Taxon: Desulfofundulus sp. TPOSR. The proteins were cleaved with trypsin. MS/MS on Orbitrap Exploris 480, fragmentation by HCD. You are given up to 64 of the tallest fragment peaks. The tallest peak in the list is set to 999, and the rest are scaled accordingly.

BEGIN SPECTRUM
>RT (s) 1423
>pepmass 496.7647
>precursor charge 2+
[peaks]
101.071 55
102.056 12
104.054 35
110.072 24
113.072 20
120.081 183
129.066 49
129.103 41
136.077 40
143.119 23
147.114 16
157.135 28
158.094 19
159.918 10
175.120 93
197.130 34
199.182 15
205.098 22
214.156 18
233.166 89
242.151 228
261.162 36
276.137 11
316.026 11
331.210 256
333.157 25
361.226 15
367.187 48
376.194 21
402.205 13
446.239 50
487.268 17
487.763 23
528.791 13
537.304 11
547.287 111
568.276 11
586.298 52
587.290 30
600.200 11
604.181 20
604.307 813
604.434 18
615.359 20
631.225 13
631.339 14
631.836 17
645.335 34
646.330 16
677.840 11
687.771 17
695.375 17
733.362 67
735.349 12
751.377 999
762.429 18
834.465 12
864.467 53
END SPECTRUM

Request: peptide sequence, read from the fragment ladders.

The precursor, m/z 496.7647 with charge state 2+, has neutral mass 991.515 Da.

y series, C-terminal end first, starting from the mass of water plus a proton (19.018):
y1 175.120: +156.102 = R
y 331.210: +156.090 = a mass that would fit R, or G + V
y 604.307: +273.097 = a mass that would fit C(+71.04) + V, or S + W
y 751.377: +147.070 = F
y 864.467: +113.090 = L/I
End of the y ladder to MH+: 128.06 = a mass that would fit Q, or A + G

Here is the b series, read from the N-terminus and starting from a proton (1.007):
b 129.066: +128.059 = a mass that would fit Q, or A + G
b 242.151: +113.085 = L/I
b 446.239: +204.088 = a mass that would fit F + G
b 547.287: +101.048 = T

Across the two ladders, b 446.239 to the complement of y 604.307: 57.02 = G
Across the two ladders, b 547.287 to the complement of y 331.210: 115.03 = D

From these steps alone: {128.059}LFGTD{156.090}R. I and L are not distinguished.

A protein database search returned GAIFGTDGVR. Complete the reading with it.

128.059 Da is GA, whose residues add up to 128.059.
156.090 Da is GV, whose residues add up to 156.090.
Calculated mass 991.509 Da; observed 991.515 Da.

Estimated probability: 99%
Peaks accounted for: 175.120 [y1]; 331.210 [y3]; 604.307 [y6]; 751.377 [y7]; 376.194 [y7++]; 864.467 [y8]; 129.066 [b2]; 242.151 [b3]; 446.239 [b5]; 547.287 [b6]; 158.094 [y1-NH3]; 586.298 [y6-H2O]; 733.362 [y7-H2O]; 367.187 [y7-H2O++]; 101.071 [a2]; 214.156 [a3]; 487.763 [prec-H2O++]; 205.098 [internal-FG]; 233.166 [internal-IF-CO]; 261.162 [internal-IF]; 120.081 [imm F]